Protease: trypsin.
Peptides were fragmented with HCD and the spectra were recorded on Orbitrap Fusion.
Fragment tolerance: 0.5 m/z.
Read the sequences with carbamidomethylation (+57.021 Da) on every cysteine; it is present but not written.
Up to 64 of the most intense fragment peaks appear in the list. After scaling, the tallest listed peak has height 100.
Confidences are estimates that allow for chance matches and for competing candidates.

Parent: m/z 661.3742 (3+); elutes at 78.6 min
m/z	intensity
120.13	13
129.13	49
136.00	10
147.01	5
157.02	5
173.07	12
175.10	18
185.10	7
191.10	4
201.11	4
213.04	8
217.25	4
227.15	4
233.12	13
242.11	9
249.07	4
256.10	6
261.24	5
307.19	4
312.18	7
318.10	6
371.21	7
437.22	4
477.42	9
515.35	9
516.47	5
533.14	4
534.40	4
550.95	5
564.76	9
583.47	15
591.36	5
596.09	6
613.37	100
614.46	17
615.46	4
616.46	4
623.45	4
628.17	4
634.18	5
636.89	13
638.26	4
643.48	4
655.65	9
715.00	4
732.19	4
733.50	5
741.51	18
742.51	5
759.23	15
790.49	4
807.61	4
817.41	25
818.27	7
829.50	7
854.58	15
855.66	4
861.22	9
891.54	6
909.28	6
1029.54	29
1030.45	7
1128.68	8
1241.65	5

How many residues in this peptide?
Its length is 17 residues.

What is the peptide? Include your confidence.
SLYRAPEPDVLKPLLDR (99%)

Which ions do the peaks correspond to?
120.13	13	?
129.13	49	?
136.00	10	imm(Y)
147.01	5	?
157.02	5	?
173.07	12	a2
175.10	18	y1
185.10	7	?
191.10	4	?
201.11	4	b2
213.04	8	?
217.25	4	?
227.15	4	?
233.12	13	?
242.11	9	?
249.07	4	?
256.10	6	?
261.24	5	?
307.19	4	y5^2
312.18	7	?
318.10	6	?
371.21	7	?
437.22	4	?
477.42	9	y8^2
515.35	9	b9^2
516.47	5	?
533.14	4	?
534.40	4	?
550.95	5	?
564.76	9	b10^2
583.47	15	y10^2
591.36	5	b5
596.09	6	?
613.37	100	y5
614.46	17	y5 M+1
615.46	4	?
616.46	4	?
623.45	4	?
628.17	4	?
634.18	5	?
636.89	13	?
638.26	4	?
643.48	4	?
655.65	9	precursor-H2O^3
715.00	4	?
732.19	4	y13^2
733.50	5	?
741.51	18	y6
742.51	5	y6 M+1
759.23	15	?
790.49	4	b14^2
807.61	4	?
817.41	25	b7
818.27	7	b7 M+1
829.50	7	?
854.58	15	y7
855.66	4	y7 M+1
861.22	9	?
891.54	6	y15^2
909.28	6	?
1029.54	29	b9
1030.45	7	b9 M+1
1128.68	8	b10
1241.65	5	b11

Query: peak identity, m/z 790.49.
The signal at m/z 790.49 corresponds to b14^2, namely the first 14 residues (SLYRAPEPDVLKPL), charge 2+.